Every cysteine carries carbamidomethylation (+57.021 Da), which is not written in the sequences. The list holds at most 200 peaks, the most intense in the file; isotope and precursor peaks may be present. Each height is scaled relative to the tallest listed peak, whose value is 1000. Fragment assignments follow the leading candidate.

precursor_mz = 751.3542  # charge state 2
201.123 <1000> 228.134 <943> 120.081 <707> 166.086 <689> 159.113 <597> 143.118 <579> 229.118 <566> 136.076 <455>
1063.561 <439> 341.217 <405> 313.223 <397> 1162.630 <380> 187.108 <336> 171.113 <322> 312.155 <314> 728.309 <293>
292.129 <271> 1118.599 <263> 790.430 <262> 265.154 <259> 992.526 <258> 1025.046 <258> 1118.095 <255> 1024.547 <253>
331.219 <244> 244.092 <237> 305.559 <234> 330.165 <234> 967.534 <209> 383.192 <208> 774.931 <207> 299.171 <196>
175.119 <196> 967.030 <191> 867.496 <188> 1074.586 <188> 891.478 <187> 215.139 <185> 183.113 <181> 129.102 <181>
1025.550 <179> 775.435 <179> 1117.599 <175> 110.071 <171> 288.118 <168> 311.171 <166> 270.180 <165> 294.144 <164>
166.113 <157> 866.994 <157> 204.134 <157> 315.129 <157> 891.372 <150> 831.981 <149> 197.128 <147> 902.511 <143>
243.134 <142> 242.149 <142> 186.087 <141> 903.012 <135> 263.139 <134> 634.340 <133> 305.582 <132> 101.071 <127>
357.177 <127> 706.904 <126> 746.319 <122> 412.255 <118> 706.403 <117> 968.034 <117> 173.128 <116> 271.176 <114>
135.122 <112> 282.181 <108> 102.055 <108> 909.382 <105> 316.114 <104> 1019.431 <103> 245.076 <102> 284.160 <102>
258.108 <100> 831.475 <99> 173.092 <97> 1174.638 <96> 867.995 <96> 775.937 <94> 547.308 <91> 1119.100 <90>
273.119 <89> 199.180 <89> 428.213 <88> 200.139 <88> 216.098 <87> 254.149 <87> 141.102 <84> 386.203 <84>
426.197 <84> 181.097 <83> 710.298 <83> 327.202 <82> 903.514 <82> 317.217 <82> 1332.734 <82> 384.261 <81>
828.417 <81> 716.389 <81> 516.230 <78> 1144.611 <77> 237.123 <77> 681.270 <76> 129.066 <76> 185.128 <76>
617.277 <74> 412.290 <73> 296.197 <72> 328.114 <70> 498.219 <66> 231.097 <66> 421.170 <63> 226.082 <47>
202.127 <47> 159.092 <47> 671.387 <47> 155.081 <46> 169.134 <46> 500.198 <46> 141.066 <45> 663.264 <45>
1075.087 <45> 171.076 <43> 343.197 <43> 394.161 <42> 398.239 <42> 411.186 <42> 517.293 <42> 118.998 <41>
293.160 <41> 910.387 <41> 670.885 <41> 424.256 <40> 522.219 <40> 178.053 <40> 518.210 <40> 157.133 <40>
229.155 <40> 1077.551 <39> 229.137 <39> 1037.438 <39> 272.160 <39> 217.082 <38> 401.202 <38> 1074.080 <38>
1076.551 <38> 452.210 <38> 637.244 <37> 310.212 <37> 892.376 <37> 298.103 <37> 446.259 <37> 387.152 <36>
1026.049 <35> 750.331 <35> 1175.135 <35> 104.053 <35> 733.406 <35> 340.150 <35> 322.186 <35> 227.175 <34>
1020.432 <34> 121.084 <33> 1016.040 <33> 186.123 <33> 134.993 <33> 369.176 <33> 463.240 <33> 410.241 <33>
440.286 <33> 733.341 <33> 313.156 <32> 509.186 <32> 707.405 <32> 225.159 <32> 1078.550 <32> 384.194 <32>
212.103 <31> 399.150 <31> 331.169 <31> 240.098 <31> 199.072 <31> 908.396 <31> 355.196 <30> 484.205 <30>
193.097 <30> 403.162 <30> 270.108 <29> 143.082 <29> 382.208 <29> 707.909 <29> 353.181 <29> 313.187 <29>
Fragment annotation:
166.09 → y1
265.15 → y2
229.12 → b2
330.17 → b3
401.20 → b4
516.23 → b5
617.28 → b6
746.32 → b7
909.38 → b8
1037.44 → b9
312.16 → b3-18
383.19 → b4-18
498.22 → b5-18
728.31 → b7-18
891.37 → b8-18
1019.43 → b9-18
201.12 → a2
270.11 → internal TAD-18
288.12 → internal TAD
394.16 → internal TEY
403.16 → internal EYQ-18
421.17 → internal EYQ
509.19 → internal DTEY
522.22 → internal TEYQ
101.07 → immonium Q
102.06 → immonium E
120.08 → immonium F
136.08 → immonium Y
121.08 → immonium F isotope
202.13 → a2 isotope
313.16 → b3-18 isotope
331.17 → b3 isotope
384.19 → b4-18 isotope
892.38 → b8-18 isotope
910.39 → b8 isotope
1020.43 → b9-18 isotope
Rank 1: DLTADTEYQISVF - secure
Chemical formula: C67H100N14O25 | Error: -3.0 ppm | Precursor neutral mass: 1500.694 Da | Specificity: one end was not made by the enzyme

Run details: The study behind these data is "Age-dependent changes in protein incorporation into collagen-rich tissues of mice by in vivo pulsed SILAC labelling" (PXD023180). Species of origin: Mus musculus. Recorded for this sample: treatment: pulsed SILAC heavy lysine diet. Protein digestion was performed with trypsin. The fragments were produced by HCD.